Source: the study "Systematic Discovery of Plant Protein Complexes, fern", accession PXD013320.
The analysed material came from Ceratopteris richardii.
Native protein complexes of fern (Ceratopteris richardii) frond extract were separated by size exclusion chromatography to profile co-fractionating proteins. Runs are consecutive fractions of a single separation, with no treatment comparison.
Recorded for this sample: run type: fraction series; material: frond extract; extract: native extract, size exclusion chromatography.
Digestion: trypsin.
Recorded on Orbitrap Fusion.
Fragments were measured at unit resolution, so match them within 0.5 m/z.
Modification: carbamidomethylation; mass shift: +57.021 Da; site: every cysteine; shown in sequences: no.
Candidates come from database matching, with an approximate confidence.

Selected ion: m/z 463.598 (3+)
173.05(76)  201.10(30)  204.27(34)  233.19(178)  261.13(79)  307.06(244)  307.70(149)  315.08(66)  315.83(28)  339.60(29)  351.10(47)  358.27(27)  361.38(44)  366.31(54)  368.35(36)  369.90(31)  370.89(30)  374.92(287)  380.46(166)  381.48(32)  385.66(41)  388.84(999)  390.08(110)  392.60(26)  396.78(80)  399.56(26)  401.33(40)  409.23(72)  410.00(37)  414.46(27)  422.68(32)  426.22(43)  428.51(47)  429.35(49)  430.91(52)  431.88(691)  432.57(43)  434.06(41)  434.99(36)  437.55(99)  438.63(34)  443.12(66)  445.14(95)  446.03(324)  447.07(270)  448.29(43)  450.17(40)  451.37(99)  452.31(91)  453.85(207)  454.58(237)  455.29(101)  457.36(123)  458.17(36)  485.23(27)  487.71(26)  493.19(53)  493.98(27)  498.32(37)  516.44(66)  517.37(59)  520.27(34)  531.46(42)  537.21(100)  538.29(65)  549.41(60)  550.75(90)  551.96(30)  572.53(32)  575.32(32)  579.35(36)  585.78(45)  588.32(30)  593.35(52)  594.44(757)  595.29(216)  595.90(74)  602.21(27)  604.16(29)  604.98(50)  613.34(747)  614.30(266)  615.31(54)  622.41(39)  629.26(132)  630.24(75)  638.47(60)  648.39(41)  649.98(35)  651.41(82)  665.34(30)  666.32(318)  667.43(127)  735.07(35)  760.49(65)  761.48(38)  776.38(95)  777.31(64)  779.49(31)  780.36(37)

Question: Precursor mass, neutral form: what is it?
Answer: 1387.772 Da [(m/z − 1.00728) × 3].

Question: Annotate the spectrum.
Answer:
ion	m/z
y(3)	401.33
y(5)	613.34
y(6)	760.49
b(5)	629.26
b(6)	776.38
b(6)²⁺	388.84
b(2)-H2O	233.19
y(7)²⁺ or b(7)²⁺	437.55
y(5) iso1	614.30
y(6) iso1	761.48

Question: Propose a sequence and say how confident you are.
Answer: LHHQLFPDLLR - high, 95%

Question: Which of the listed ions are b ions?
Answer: b5 and b6.